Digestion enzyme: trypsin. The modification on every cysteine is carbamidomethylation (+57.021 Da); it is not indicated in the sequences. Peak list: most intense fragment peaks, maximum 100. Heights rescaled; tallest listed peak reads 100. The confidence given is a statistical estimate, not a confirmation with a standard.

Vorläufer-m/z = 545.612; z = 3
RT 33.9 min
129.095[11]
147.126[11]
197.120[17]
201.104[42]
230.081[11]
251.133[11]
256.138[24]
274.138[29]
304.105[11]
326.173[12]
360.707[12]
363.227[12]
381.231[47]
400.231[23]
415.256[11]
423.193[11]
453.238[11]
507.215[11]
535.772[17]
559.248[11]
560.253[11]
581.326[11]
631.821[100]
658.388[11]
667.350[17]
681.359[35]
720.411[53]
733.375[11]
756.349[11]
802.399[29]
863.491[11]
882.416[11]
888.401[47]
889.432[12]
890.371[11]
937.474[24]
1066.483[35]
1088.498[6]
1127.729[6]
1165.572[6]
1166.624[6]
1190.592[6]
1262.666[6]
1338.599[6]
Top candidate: SSVVPVEGCPELPHK (confidence 0.99)
PTMs: only the fixed ones
Monoisotopic mass: 1633.8134 Da
Neutral mass: 1633.814 Da
Order not shown by the fragments: S1-V3, G8-C9, P10-L12, P13-K15
Fragment annotation: {"381.231": "y3", "720.411": "y6", "360.707": "y6(2+)", "937.474": "y8", "1066.483": "y9", "1165.572": "y10", "1262.666": "y11", "631.821": "y11(2+)", "681.359": "y12(2+)", "274.138": "b3", "256.138": "b3-H2O", "326.173": "internal PVE"}